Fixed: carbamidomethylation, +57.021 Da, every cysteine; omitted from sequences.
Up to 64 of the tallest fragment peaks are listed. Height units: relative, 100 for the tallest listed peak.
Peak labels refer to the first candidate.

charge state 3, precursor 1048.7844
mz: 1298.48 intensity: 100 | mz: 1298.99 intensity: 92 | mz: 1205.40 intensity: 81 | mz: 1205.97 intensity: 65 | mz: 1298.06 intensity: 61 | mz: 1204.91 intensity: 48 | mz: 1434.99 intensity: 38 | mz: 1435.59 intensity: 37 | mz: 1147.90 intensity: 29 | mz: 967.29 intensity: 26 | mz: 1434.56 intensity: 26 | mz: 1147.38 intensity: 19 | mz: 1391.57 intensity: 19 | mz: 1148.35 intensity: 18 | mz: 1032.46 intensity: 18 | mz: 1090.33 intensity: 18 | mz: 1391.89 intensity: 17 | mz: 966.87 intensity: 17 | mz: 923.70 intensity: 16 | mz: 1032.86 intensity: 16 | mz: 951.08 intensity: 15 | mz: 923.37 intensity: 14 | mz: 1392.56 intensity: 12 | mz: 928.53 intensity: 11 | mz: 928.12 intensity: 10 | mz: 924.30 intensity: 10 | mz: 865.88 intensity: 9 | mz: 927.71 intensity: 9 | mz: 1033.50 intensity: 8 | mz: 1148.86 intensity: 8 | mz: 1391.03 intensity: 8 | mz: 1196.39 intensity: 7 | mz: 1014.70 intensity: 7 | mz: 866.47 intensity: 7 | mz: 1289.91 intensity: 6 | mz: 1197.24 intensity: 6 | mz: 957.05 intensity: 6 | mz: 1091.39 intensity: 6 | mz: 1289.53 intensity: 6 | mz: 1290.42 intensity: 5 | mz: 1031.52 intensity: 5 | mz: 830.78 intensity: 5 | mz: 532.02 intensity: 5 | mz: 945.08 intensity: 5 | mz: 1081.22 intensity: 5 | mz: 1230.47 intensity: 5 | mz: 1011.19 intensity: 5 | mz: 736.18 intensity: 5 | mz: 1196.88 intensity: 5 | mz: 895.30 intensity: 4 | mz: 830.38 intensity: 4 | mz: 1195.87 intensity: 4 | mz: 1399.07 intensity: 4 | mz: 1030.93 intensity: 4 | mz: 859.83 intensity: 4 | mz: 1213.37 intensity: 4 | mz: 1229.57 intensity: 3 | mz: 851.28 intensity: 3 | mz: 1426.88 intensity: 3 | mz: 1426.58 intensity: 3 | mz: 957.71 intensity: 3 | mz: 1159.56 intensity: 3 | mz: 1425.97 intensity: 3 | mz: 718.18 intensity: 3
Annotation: y23^2+ 1298.48, y22^2+ 1205.40, y25^2+ 1434.99, y21^2+ 1147.90, y18^2+ 967.29, y24^2+ 1391.57, y19^2+ 1032.46, y20^2+ 1090.33, y17^2+ 923.70, y24^3+ 928.12, y23^3+ 865.88, y15^2+ 830.38, y11 1229.57
Possible sequences:
#1 LYSWWDDDMSGETDTLASNETTHNSIR, 90%
Elemental formula: C133H194N36O51S
Theoretical neutral mass: 3143.3414 Da
Precursor error: -3.2 ppm
Intensity explained: 36%
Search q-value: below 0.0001
Order taken from the database: L1-Y2, G11-E12, T13-L16, A17-R27

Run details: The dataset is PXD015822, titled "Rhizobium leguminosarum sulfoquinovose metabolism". This sample is of Rhizobium cf. leguminosarum origin. The sample: material: whole cell lysate; treatment: sulfoquinovose. Digestion enzyme: trypsin. Which instrument and fragmentation? LTQ Orbitrap Elite and CID. MS2 resolution: low (0.5 m/z tolerance).